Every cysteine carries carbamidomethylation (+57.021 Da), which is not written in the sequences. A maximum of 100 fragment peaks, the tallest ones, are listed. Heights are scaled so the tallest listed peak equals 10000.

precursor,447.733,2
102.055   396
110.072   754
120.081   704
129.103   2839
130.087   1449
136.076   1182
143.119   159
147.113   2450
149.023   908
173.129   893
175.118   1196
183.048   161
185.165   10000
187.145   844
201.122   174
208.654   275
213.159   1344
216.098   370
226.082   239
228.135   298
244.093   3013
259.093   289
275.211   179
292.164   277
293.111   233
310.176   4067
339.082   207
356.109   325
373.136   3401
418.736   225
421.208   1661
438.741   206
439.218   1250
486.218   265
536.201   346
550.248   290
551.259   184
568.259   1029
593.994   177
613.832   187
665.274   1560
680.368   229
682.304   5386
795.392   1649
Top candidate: VINEEYK (secure, 99%)
Modifications: none; Molecular formula: C40H63N9O14; Matched intensity: 85%; Bond coverage: 6 of 6; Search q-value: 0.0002; Precursor neutral mass: 893.451 Da
Fragment annotation: 102.055 [imm E], 129.103 [y1-H2O], 130.087 [y1-NH3], 136.076 [imm Y], 147.113 [y1], 185.165 [a2], 213.159 [b2], 216.098 [int. NE-CO], 226.082 [int. NE-H2O], 228.135 [int. IN], 244.093 [int. NE], 259.093 [int. EE], 292.164 [y2-H2O], 293.111 [int. EY], 310.176 [y2], 373.136 [int. NEE], 421.208 [y3-H2O], 439.218 [y3], 486.218 [int. INEE], 536.201 [int. NEEY], 550.248 [y4-H2O], 568.259 [y4], 665.274 [y5-NH3], 682.304 [y5], 795.392 [y6]

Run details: The analysed material came from Homo sapiens. Conditions of this sample: run type: fraction series; material: kidney cortex biopsy, pooled; fraction: gel slice 13. The protease here was trypsin. The measurements were made on Q Exactive HF.